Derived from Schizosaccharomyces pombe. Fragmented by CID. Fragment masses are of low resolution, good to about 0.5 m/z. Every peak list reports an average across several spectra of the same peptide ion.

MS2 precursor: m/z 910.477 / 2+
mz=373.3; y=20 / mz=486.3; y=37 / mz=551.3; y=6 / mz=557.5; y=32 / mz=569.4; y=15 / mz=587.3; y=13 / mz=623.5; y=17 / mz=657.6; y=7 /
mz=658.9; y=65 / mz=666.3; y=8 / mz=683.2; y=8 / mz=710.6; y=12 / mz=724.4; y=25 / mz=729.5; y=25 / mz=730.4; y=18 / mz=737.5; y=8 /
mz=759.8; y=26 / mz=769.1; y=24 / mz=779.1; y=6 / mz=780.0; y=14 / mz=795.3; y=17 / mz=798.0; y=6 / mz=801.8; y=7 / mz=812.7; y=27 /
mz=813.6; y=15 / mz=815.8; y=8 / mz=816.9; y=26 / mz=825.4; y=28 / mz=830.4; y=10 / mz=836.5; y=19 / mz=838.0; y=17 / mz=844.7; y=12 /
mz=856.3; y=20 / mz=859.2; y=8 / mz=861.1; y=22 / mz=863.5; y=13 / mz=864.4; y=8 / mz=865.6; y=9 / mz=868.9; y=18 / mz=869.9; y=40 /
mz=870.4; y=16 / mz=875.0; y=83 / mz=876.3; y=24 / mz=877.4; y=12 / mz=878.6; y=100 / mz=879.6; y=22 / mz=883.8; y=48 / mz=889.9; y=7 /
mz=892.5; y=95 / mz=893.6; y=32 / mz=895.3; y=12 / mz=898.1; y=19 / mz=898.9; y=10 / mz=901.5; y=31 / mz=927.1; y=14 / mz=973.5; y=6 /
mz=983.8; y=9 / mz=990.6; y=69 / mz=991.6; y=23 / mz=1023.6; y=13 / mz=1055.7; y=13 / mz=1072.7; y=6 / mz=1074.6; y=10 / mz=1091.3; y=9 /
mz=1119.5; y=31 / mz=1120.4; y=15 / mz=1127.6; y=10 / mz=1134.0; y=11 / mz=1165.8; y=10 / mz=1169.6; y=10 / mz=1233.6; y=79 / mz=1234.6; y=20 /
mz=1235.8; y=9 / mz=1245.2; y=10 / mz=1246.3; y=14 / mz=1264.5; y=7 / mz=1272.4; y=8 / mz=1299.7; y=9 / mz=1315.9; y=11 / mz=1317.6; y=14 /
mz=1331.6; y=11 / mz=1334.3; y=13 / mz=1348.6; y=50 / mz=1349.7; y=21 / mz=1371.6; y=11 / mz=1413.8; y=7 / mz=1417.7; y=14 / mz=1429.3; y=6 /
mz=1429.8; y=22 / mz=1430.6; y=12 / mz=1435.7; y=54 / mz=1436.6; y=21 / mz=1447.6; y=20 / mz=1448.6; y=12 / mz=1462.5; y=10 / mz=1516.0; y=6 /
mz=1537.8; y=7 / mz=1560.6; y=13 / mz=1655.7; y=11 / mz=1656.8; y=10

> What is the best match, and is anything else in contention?
IGLTSDNENM[+15.9949]ATALLLK - very strong, 99%

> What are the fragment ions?
mz,ion
1233.6,y11
990.6,y9
1435.7,y13
1348.6,y12
486.3,y4
557.5,y5
901.5,precursor-H2O++
1119.5,y10
825.4,y15++
729.5,y7
769.1,y14++
876.3,y8
991.6,y9 13C
1349.7,y12 13C
1436.6,y13 13C
373.3,y3
1234.6,y11 13C
1447.6,b14
569.4,b6-H2O
1120.4,y10 13C
1317.6,b13-NH3
1417.7,y13-H2O
587.3,b6
1560.6,b15
1448.6,b14 13C
877.4,y8 13C
1331.6,y12-NH3
830.4,b8
1091.3,b10
683.2,b7-H2O
973.5,y9-NH3
551.3,y10-H2O++

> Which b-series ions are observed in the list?
b6, b8, b10, b14 and b15.

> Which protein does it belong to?
Multicopy suppressor of chk1 protein 1 (msc1, Q9UT79), residues 987 to 1003.

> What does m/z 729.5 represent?
The ion at m/z 729.5 is y7, corresponding to the last 7 residues (ATALLLK), charge 1+.

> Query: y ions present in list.
y3, y4, y5, y7, y8, y9, y10, y11, y12, y13, y14 and y15.